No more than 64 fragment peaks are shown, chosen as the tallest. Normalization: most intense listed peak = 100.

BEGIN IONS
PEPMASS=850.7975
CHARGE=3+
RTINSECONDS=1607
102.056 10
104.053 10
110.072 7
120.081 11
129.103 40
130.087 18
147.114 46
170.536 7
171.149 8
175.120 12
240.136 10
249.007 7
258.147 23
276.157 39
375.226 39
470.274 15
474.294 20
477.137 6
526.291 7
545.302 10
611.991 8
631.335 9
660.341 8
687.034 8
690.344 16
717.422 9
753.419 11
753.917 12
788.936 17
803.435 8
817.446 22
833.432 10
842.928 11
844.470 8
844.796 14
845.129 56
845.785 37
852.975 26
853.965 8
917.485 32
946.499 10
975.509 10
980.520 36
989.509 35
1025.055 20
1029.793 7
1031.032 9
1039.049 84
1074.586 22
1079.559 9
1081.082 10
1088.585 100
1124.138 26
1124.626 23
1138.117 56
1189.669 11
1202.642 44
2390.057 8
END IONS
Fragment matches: 147.114 is y1, 276.157 is y2, 375.226 is y3, 474.294 is y4, 717.422 is y7, 470.274 is b4, 753.419 is b13^2, 788.936 is b14^2, 817.446 is b15^2, 852.975 is b16^2, 989.509 is b19^2, 1039.049 is b20^2, 1088.585 is b21^2, 1138.117 is b22^2, 1202.642 is b23^2, 129.103 is y1-H2O, 130.087 is y1-NH3, 258.147 is y2-H2O, 1189.669 is b10-NH3, 980.520 is b19-H2O^2, 844.796 is parent-H2O^3, 845.129 is parent-NH3^3, 102.056 is Imm-E, 753.917 is b13^2 iso1
Sequence: RALEEPLRQIANNAGAEGSVVVEK
Estimated probability: 90%
Modifications: none
Chemical formula: C108H184N34O37
Precursor mass error: +5.7 ppm
Share of listed intensity explained: 65%
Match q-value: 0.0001
Source protein: Chaperonin GroEL (groEL, A0A1M6E6S5)
Precursor neutral mass: 2549.371 Da

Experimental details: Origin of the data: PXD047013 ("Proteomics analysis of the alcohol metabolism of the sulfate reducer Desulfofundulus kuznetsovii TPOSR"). The sample under study is from Desulfofundulus sp. TPOSR. Recorded for this sample: strain: TPOSR (DSM 110707); genome: GCF_011393055.1; material: cells; treatment: lactate (20 mM) as electron donor; time: mid-exponential phase. The protease here was trypsin. Mass spectrometer: Orbitrap Exploris 480. Fragmentation method: HCD.